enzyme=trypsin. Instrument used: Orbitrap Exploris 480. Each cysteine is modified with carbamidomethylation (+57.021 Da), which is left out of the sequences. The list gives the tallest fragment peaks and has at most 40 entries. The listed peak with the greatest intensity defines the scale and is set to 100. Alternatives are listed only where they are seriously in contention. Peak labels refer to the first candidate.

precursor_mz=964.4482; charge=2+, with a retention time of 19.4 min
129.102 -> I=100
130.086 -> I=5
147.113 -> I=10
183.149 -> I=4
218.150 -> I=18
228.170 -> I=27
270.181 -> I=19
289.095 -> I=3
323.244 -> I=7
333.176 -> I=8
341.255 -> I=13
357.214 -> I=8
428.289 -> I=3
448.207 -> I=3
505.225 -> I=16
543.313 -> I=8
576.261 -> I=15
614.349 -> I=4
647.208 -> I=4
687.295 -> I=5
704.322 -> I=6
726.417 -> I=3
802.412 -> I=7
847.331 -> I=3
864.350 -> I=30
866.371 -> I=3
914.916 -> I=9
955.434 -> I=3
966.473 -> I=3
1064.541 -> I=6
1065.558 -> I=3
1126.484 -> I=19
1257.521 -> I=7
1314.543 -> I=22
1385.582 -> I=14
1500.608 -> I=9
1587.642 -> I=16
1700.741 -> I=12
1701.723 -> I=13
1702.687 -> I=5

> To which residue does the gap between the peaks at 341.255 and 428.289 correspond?
They sit 87.034 apart, and that matches serine (S) (residue mass 87.032).

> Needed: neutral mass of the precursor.
It comes to 1926.882 Da, via (m/z − 1.00728) × 2.

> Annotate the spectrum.
147.113 = y1 +K, 218.150 = y2 +A, 333.176 = y3 +D, 448.207 = y4 +D, 505.225 = y5 +G, 576.261 = y6 +A, 704.322 = y7 +Q, 864.350 = y8 +C, 1126.484 = y10 +YV, 1257.521 = y11 +M, 1314.543 = y12 +G, 1385.582 = y13 +A, 1500.608 = y14 +D, 1587.642 = y15 +S, 914.916 = y17++ +KL, 228.170 = b2 +VK, 341.255 = b3 +L, 428.289 = b4 +S, 543.313 = b5 +D, 614.349 = b6 +A, 802.412 = b8 +GM, 1064.541 = b10 +YV, 129.102 = y1-H2O, 130.086 = y1-NH3, 687.295 = y7-NH3, 847.331 = y8-NH3, 323.244 = b3-H2O, 955.434 = precursor-H2O++, 289.095 = int CQ

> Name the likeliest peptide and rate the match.
#1 VKLSDAGMYVCQAGDDAK (0.99)

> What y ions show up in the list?
y1, y2, y3, y4, y5, y6, y7, y8, y10, y11, y12, y13, y14, y15 and y17.

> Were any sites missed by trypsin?
The chain stayed uncut after K2, which makes 1.

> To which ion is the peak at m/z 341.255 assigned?
The signal at m/z 341.255 is annotated b3: the first 3 residues (VKL), charge 1+.

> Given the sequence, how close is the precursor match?
Calculated m/z 964.4481 implies an error of +0.2 ppm.